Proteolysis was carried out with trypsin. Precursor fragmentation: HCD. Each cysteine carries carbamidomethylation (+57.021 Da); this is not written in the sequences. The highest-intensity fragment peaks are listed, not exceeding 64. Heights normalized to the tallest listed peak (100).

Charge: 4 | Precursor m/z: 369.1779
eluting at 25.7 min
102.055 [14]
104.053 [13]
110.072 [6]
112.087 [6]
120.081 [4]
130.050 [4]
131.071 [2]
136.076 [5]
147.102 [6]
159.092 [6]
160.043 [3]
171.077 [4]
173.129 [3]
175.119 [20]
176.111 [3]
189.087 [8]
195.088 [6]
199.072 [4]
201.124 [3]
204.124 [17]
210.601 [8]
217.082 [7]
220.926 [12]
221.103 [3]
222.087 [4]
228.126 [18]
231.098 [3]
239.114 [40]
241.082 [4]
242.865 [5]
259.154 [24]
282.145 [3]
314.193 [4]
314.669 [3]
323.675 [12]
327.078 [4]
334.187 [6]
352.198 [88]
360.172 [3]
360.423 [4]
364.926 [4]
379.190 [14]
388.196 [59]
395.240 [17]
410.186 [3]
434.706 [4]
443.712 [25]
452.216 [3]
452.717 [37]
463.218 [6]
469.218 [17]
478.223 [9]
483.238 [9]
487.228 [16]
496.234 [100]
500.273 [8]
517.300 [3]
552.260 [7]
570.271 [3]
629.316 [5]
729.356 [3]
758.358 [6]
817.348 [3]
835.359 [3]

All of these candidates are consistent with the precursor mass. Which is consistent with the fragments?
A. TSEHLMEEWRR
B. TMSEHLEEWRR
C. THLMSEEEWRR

Candidate C, THLMSEEEWRR. The matched b and y ions number 6 for A, 5 for B and 11 for C.

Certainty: 0.99
Peak annotations: 102.06 (immonium E), 104.05 (immonium M), 110.07 (immonium H), 112.09 (immonium R-NH3), 159.09 (immonium W), 175.12 (y1), 189.09 (int SE-CO), 199.07 (int SE-H2O), 217.08 (int SE), 221.10 (b2-H2O), 239.11 (b2), 259.15 (y3²⁺), 314.19 (y2-NH3), 314.67 (y4-H2O²⁺), 323.68 (y4²⁺), 334.19 (b3-H2O), 352.20 (b3), 364.93 (p-NH3⁴⁺), 379.19 (y5-H2O²⁺), 388.20 (y5²⁺), 443.71 (y6-H2O²⁺), 452.72 (y6²⁺), 483.24 (b4), 487.23 (y7-H2O²⁺), 496.23 (y7²⁺), 500.27 (y3-NH3), 517.30 (y3), 552.26 (b5-H2O), 570.27 (b5), 629.32 (y4-NH3), 758.36 (y5-NH3)